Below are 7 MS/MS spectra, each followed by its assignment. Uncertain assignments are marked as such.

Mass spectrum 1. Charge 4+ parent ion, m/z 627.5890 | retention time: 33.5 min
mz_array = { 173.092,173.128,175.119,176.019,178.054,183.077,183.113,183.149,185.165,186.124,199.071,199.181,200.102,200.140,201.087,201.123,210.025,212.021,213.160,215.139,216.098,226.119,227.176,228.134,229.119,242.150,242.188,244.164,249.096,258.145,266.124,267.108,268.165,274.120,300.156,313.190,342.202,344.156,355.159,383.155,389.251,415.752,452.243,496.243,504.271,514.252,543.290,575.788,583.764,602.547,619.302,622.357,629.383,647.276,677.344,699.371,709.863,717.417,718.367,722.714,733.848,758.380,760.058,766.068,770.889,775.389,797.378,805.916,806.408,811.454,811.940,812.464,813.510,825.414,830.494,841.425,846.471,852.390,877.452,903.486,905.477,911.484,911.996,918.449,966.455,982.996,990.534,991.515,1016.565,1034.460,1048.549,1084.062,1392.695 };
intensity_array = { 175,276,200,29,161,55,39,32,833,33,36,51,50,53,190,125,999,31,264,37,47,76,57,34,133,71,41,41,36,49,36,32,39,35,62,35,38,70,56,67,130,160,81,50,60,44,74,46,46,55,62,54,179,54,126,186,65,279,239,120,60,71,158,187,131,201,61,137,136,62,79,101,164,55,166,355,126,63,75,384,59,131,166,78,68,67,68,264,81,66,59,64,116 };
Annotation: a(2)+ = 185.165, y(7)+ = 903.486, y(16)++ = 991.515, b(2)+ = 213.160, y(6)+ = 718.367, y(15)++ = 911.484, y(3)+ = 389.251, y(18)+++ = 722.714, y(8)+ = 1016.565, y(7)++ = 452.243, y(16)-NH3++ = 982.996, y(5)+ = 619.302, int VEA = 300.156, y(13)++ = 811.454, y(4)+ = 504.271, y(10)++ = 622.357, b(3)+ = 342.202
Best match: LVEALC(+57.02)AEHQINLIK(+57.02)VDDNKK
Confidence: fair

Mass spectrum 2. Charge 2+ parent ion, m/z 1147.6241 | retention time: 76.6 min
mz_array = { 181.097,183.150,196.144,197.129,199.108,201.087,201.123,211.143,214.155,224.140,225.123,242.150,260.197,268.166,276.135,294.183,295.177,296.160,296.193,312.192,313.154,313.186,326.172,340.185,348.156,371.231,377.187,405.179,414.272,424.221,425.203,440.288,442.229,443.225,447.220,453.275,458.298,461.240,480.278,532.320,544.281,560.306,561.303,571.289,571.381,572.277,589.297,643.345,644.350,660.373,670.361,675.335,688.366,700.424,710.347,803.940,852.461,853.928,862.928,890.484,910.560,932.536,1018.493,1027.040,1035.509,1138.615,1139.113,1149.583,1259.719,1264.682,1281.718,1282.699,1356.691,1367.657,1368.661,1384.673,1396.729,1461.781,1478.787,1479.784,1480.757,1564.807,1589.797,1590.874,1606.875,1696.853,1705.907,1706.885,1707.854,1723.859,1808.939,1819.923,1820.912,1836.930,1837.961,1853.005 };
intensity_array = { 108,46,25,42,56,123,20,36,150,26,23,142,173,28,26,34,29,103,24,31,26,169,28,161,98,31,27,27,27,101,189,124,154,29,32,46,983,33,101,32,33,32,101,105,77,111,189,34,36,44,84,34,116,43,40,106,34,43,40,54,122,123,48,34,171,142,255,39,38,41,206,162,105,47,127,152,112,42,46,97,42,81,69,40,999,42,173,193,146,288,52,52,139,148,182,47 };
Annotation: y(14)+ = 1606.875, y(4)+ = 458.298, b(15)+ = 1723.859, p-NH3++ = 1139.113, b(5)+ = 589.297, b(4)-NH3+ = 425.203, y(2)+ = 260.197, b(9)+ = 1035.509, b(3)+ = 313.186, int PIE = 340.185, b(4)+ = 442.229, b(12)+ = 1384.673, a(2)+ = 214.155, b(16)+ = 1836.930, b(2)+ = 242.150, p-H2O++ = 1138.615, y(4)-H2O+ = 440.288, int AE = 201.087, y(8)+ = 910.560, b(6)+ = 688.366, y(12)+ = 1396.729, b(5)-NH3+ = 572.277, int PT-H2O = 181.097, y(14)++ = 803.940, b(5)-H2O+ = 571.289, b(3)-NH3+ = 296.160, b(4)-H2O+ = 424.221, a(5)+ = 561.303, int AEF = 348.156, b(6)-H2O+ = 670.361, y(5)+ = 571.381, int PT = 199.108, a(16)+ = 1808.939, b(16)-NH3+ = 1819.923, b(9)-NH3+ = 1018.493, b(12)-NH3+ = 1367.657, y(16)+ = 1853.005, int PL-CO = 183.150, a(6)+ = 660.373, y(6)+ = 700.424, int VP = 197.129, y(11)+ = 1259.719, int PL = 211.143, y(18)++ = 1027.040, int IPT-H2O = 294.183, int LAEF = 461.240, int AEFV = 447.220, int IPT = 312.192, b(3)-H2O+ = 295.177, b(2)-H2O+ = 224.140, b(2)-NH3+ = 225.123
Best match: QLAEFVPLDYSVPIEIPTIK + a sodium ion in place of a proton (+21.982 Da) (site open)
Confidence: good
Source protein: Large ribosomal subunit protein mL65 (MRPS30, Q9NP92); Location: 246-265

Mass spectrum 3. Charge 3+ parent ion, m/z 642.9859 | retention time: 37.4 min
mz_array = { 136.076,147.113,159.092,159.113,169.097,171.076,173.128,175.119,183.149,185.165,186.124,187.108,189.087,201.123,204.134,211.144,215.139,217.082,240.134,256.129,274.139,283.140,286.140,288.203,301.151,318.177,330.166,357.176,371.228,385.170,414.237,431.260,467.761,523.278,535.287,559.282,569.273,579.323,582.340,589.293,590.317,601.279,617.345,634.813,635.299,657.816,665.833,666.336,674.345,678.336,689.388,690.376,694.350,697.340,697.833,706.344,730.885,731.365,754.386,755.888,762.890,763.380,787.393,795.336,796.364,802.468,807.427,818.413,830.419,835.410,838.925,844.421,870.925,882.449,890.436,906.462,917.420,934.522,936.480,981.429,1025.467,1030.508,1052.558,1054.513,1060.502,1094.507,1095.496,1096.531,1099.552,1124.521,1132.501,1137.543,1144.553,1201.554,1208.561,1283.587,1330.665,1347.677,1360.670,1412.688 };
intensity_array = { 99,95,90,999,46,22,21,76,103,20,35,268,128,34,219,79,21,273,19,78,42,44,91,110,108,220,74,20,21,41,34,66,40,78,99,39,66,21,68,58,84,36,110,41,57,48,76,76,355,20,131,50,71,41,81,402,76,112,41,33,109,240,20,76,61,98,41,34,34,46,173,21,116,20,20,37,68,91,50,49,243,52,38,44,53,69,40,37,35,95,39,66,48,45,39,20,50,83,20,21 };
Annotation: a(2)+ = 159.113, y(11)++ = 706.344, y(11)-CH4SO++ = 674.345, int SE = 217.082, b(2)+ = 187.108, y(3)+ = 318.177, y(2)+ = 204.134, y(14)-CH4SO++ = 838.925, int SE-CO = 189.087, y(14)++ = 870.925, y(5)+ = 617.345, y(12)++ = 762.890, y(3)-NH3+ = 301.151, int LP-CO = 183.149, y(1)+ = 147.113, imm W = 159.092, y(11)-CH4SO+ = 1347.677, y(11)-NH3++ = 697.833, int LP = 211.144, b(3)-H2O+ = 256.129, y(12)-CH4SO++ = 730.885, int SEL = 330.166, y(9)-CH4SO+ = 1137.543, y(9)-CH4SO++ = 569.273, y(4)+ = 431.260, b(10)-H2O++ = 589.293, y(10)++ = 657.816, b(2)-H2O+ = 169.097, y(9)+ = 1201.554, y(8)+ = 1054.513, b(3)+ = 274.139, y(12)-NH3++ = 754.386, b(4)-H2O+ = 385.170, y(11)-H2O++ = 697.340, y(9)++ = 601.279, y(2)-H2O+ = 186.124, y(13)-H2O++ = 818.413, y(4)-NH3+ = 414.237
Best match: SVSELPIM(+15.99)H(+57.02)QDWLNGK
Confidence: tentative
Alternatives: SVSELPIM(+15.99)HQD(+57.02)WLNGK - speculative
These differ only in where the modification sits.

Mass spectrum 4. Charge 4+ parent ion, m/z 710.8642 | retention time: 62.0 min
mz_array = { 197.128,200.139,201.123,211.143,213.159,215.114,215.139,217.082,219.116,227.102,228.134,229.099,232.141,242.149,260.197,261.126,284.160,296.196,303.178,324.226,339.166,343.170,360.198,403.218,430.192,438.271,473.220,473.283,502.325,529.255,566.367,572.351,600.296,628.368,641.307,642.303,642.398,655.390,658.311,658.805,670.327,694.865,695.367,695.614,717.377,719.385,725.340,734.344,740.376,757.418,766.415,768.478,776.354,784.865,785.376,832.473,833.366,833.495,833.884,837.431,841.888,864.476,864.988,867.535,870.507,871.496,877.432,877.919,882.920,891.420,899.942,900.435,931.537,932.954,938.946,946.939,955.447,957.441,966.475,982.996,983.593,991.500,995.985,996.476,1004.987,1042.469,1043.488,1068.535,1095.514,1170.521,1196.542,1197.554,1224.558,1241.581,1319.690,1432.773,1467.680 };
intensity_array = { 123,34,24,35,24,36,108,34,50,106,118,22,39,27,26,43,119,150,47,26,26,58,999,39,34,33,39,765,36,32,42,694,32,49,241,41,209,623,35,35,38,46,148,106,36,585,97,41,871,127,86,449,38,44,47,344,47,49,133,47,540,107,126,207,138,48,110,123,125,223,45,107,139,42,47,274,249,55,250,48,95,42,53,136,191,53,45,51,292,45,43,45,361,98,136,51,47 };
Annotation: y(4)+ = 360.198, b(6)+ = 740.376, y(5)+ = 473.283, y(6)+ = 572.351, y(7)-CH4SO+ = 655.390, y(7)+ = 719.385, b(14)++ = 841.888, y(8)-CH4SO+ = 768.478, b(10)+ = 1224.558, y(8)+ = 832.473, b(9)+ = 1095.514, b(16)-NH3++ = 946.939, b(8)+ = 966.475, b(16)++ = 955.447, b(5)+ = 641.307, b(15)++ = 891.420, y(9)-CH4SO+ = 867.535, b(17)++ = 1004.987, y(9)+ = 931.537, b(17)-NH3++ = 996.476, int VP = 197.128, int VQ = 228.134, int PE = 227.102, b(12)-H2O++ = 725.340, y(4)-NH3+ = 343.170, b(17)-H2O++ = 995.985, b(7)+ = 837.431, y(3)+ = 303.178, b(12)+ = 1467.680, p-CH4SO++++ = 694.865, b(13)++ = 784.865, int LM(+15.99) = 261.126, b(12)++ = 734.344, y(2)+ = 232.141, b(17)+++ = 670.327, b(13)-NH3++ = 776.354, y(2)-NH3+ = 215.114, int VQ-CO = 200.139, int DTNV = 430.192, int DT = 217.082, int LGA = 242.149, int VL = 213.159, a(2)+ = 229.099
Best match: C(+39.99)LLDRVPEEEKDTNVQVLM(+15.99)VLGAGR
Confidence: fair

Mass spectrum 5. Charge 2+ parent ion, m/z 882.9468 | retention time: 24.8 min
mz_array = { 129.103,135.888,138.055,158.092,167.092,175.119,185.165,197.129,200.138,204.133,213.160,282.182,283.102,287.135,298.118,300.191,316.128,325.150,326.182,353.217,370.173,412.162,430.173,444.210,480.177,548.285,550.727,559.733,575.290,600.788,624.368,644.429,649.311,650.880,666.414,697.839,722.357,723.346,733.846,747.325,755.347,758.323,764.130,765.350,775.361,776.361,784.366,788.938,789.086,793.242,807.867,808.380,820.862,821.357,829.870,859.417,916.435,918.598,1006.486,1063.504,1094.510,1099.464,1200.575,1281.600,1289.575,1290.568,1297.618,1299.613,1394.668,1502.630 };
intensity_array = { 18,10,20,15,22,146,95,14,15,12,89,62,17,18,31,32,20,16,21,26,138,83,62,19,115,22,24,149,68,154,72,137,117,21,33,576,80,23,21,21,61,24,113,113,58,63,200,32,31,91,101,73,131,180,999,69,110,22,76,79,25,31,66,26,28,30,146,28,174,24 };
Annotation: y(11)++ = 697.839, y(11)+ = 1394.668, y(9)++ = 600.788, y(10)+ = 1297.618, y(1)+ = 175.119, y(10)++ = 649.311, a(2)+ = 185.165, b(2)+ = 213.160, y(6)+ = 722.357, y(8)+ = 1006.486, y(7)+ = 859.417, y(5)+ = 575.290, y(9)+ = 1200.575, b(3)-H2O+ = 282.182, b(3)+ = 300.191, b(4)-H2O+ = 353.217, int GQT = 287.135, y(1)-NH3+ = 158.092
Best match: VLSAPPH(+57.02)FHFGQTNR
Confidence: tentative
Alternatives: VLSAPPHFH(+57.02)FGQTNR - speculative
These differ only in where the modification sits.

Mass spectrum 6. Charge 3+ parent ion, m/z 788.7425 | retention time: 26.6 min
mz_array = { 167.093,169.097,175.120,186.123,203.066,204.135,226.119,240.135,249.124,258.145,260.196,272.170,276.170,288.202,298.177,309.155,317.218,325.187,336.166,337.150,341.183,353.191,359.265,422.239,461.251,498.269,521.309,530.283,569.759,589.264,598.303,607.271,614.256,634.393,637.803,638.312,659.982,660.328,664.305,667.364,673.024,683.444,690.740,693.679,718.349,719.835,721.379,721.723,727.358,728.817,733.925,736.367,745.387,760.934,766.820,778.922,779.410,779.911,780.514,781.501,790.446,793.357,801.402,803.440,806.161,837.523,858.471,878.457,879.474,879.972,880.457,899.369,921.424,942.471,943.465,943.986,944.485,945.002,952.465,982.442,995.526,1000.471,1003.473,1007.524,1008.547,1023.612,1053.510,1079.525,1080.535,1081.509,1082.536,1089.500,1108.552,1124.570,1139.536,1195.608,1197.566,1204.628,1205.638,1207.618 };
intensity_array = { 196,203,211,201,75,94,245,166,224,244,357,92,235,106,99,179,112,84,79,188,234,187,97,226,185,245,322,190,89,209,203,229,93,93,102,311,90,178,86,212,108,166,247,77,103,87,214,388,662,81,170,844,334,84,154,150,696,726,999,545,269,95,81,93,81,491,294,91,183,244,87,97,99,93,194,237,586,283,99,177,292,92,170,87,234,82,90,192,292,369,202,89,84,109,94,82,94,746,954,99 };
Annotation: y(2)+ = 260.196, y(14)++ isotope = 879.972, y(15)++ = 943.986, b(5)+ = 607.271, b(5)-H2O+ = 589.264, y(14)++ = 879.474, b(16)++ = 1003.473, y(6)+ = 683.444, b(7)+ = 899.369, y(3)+ = 359.265, y(9)+ = 1023.612, b(11)++ = 728.817, b(2)+ = 203.066
Best match: SDFKEYEK(+57.02)EQDKPPNLVLK
Confidence: speculative
Alternatives: SDFKEYEKE(+57.02)QDKPPNLVLK - speculative
These differ only in where the modification sits.

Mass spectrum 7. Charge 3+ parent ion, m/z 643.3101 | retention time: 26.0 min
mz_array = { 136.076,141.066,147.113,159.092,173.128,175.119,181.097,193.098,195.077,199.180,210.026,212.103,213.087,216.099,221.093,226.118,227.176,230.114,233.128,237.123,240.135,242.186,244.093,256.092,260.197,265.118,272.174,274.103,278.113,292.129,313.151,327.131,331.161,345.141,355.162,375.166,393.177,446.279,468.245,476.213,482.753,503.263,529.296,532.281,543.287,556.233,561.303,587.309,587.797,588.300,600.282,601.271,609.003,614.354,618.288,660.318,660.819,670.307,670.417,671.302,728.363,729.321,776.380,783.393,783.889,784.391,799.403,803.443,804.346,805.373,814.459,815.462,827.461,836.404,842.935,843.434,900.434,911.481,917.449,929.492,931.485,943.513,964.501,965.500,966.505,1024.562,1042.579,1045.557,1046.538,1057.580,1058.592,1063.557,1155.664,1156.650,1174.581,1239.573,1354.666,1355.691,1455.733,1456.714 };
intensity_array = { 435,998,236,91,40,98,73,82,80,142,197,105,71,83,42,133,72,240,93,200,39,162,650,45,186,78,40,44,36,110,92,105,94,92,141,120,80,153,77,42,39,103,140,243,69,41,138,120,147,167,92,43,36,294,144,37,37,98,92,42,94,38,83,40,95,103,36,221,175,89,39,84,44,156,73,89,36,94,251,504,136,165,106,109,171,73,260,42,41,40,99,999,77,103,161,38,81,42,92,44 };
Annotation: y(8)+ = 1063.557, b(2)+ = 244.093, imm Y = 136.076, y(8)++ = 532.281, y(1)+ = 147.113, y(6)+ = 803.443, y(2)+ = 260.197, y(7)+ = 966.505, y(9)-NH3++ isotope = 588.300, y(2)-H2O+ = 242.186, y(9)-NH3+ = 1174.581, y(3)+ = 446.279, y(9)-NH3++ = 587.797, int PYNKD = 618.288, y(4)+ = 561.303, int PYN = 375.166, y(9)-H2O++ = 587.309, b(3)-H2O+ = 327.131, int PYNK = 503.263, y(12)-NH3++ isotope = 784.391, y(12)-NH3++ = 783.889, int TQT = 331.161, y(11)++ = 728.363, b(3)+ = 345.141, y(11)+ = 1455.733, int TQT-H2O = 313.151, imm W = 159.092, a(2)+ = 216.099, y(10)+ = 1354.666, int QTY = 393.177, y(4)-H2O+ = 543.287, y(8)-H2O+ = 1045.557, y(8)-NH3+ = 1046.538, b(5)-H2O+ = 556.233, y(12)-H2O++ = 783.393, y(14)++ = 900.434
Best match: (+57.02)-ADTQTYQPYNKDWIK
Confidence: fair
Alternatives: AD(+57.02)TQTYQPYNKDWIK - speculative
These differ only in where the modification sits.
Source protein: Enhancer of rudimentary homolog (ERH, P84090); Location: 74-88

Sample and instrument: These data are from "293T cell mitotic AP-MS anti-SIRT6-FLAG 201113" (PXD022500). The analysed material came from Homo sapiens. Recorded for this sample: strain: HEK293T; material: cells; treatment: paclitaxel (mitotic arrest); time: mitosis; medium: DMEM with 10% fetal bovine serum; extract: anti-FLAG immunoprecipitation, in-gel digest. The proteins were cleaved with trypsin. MS2 spectra: HCD, acquired on Q Exactive HF.